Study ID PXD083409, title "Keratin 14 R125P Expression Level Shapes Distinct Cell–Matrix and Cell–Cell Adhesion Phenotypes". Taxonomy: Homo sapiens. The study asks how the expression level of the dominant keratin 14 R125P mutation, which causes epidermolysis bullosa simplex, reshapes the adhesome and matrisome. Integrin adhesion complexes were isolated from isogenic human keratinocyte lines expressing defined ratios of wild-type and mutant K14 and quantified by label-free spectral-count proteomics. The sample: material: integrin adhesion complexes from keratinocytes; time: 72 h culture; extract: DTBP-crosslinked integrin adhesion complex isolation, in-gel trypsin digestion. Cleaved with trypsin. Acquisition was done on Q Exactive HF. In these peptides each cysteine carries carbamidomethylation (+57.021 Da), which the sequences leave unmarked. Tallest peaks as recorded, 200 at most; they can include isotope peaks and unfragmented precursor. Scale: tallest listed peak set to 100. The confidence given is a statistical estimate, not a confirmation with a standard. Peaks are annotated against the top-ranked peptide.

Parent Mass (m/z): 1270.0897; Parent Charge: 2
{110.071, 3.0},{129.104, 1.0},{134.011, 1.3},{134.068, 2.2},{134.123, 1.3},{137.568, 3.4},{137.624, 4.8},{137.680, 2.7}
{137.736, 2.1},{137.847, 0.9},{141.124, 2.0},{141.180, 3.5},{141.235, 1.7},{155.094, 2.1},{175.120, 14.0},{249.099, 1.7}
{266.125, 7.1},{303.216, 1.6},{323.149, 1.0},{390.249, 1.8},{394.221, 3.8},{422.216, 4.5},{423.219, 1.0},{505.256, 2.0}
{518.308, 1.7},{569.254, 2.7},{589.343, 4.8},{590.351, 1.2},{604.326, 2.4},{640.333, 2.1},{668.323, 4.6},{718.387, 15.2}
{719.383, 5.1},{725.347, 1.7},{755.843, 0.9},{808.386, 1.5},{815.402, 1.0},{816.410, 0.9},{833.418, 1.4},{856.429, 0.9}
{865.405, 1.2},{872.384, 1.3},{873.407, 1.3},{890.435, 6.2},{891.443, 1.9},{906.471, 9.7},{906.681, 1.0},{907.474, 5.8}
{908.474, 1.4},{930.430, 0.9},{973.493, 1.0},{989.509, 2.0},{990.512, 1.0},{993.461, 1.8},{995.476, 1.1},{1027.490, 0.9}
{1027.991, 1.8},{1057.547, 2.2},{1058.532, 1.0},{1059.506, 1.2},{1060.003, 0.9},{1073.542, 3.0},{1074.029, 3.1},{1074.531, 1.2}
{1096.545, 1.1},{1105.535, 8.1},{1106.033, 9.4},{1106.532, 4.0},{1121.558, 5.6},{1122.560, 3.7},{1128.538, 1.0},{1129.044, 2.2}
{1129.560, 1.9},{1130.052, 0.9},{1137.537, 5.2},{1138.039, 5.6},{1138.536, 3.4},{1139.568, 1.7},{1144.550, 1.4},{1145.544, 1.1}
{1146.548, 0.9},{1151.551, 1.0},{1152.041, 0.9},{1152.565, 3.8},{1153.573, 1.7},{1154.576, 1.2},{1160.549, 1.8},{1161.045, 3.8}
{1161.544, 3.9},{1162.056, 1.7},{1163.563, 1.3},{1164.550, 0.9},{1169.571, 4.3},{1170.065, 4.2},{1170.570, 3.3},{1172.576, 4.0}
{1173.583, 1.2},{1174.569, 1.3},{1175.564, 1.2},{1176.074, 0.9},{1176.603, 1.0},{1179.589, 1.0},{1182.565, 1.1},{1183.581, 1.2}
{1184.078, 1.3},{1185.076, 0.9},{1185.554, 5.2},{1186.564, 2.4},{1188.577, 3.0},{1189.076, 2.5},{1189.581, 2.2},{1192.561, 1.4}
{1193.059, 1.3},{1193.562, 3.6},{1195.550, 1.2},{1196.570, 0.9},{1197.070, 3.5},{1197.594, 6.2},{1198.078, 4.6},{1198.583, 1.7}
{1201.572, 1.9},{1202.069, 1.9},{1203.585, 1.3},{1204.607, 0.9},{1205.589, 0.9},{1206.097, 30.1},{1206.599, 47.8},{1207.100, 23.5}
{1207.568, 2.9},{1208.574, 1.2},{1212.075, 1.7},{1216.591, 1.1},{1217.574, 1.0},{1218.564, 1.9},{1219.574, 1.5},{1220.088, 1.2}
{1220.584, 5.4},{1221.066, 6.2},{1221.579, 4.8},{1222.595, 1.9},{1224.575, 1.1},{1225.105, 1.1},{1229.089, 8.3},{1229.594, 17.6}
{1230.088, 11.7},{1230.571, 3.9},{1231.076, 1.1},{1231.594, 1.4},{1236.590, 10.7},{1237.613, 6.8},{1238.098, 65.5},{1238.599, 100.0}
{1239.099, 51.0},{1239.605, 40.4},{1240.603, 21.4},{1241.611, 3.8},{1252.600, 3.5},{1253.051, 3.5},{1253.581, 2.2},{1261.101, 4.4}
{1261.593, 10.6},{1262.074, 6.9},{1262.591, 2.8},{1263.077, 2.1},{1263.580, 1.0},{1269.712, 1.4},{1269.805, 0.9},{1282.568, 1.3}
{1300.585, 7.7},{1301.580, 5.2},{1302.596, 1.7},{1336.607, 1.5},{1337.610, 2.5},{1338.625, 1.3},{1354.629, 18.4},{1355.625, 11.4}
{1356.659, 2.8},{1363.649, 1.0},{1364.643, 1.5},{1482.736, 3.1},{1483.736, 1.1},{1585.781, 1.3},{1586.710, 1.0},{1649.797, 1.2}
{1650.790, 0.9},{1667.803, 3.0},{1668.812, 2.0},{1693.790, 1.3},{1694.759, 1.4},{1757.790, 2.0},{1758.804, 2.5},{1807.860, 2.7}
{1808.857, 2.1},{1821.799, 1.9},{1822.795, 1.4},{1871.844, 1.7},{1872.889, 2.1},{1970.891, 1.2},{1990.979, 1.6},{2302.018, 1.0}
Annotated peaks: 110.071 [H immonium]; 175.120 [y1]; 249.099 [b2-17]; 266.125 [b2]; 303.216 [y2]; 323.149 [b3]; 390.249 [y3]; 394.221 [a4]; 422.216 [b4]; 423.219 [b4+i]; 505.256 [b5-64]; 518.308 [y4]; 569.254 [b5]; 589.343 [y5]; 590.351 [y5+i]; 604.326 [b6-64]; 668.323 [b6]; 718.387 [y6]; 725.347 [b7]; 808.386 [b8-64]; 815.402 [y7-18]; 816.410 [y7-18+i]; 833.418 [y7]; 865.405 [b9-64]; 872.384 [b8]; 873.407 [y8-17]; 890.435 [y8]; 891.443 [y8+i]; 989.509 [y9]; 990.512 [y9+i]; 993.461 [b10-64]; 1105.535 [y21-64(2+)]; 1106.033 [y21-64(2+)+i]; 1106.532 [y21-64(2+)+2i]; 1121.558 [b11-64]; 1122.560 [b11-64+i]; 1128.538 [y21-18(2+)]; 1129.044 [y21-18(2+)+i]; 1137.537 [y21(2+)]; 1138.039 [y21(2+)+i]; 1138.536 [y21(2+)+2i]; 1152.565 [y10]; 1153.573 [y10+i]; 1154.576 [y10+2i]; 1169.571 [y22-64(2+)]; 1170.065 [y22-64(2+)+i]; 1170.570 [y22-64(2+)+2i]; 1185.554 [b11]; 1186.564 [b11+i]; 1192.561 [y22-18(2+)]; 1193.059 [y22-18(2+)+i]; 1193.562 [y22-18(2+)+2i]; 1201.572 [y22(2+)]; 1202.069 [y22(2+)+i]; 1236.590 [b12-64]; 1238.098 [prec-64(2+)]; 1238.599 [prec-64(2+)+i]; 1239.099 [prec-64(2+)+2i]; 1239.605 [prec-64(2+)+3i]; 1261.101 [prec-18(2+)]; 1261.593 [prec-17(2+)]; 1282.568 [b12-18]; 1300.585 [b12]; 1301.580 [b12+i]; 1336.607 [y12-18]; 1337.610 [y12-17]; 1354.629 [y12]; 1355.625 [y12+i]; 1482.736 [y13]; 1483.736 [y13+i]; 1649.797 [y15-18]; 1650.790 [y15-18+i]; 1667.803 [y15]; 1668.812 [y15+i]; 1757.790 [b17-64]; 1758.804 [b17-64+i]; 1807.860 [y17-64]; 1808.857 [y17-64+i]; 1821.799 [b17]; 1822.795 [b17+i]; 1871.844 [y17]
Possible sequences:
1. HQGVM(+15.99)VGM(+15.99)GQKDSYVGDEAQSKR (0.99)
Monoisotopic mass: 2538.1591 Da | Error: +2.3 ppm | Matched intensity: 58% | Neutral mass: 2538.165 Da | Residues whose order the peaks leave open: G9-Q10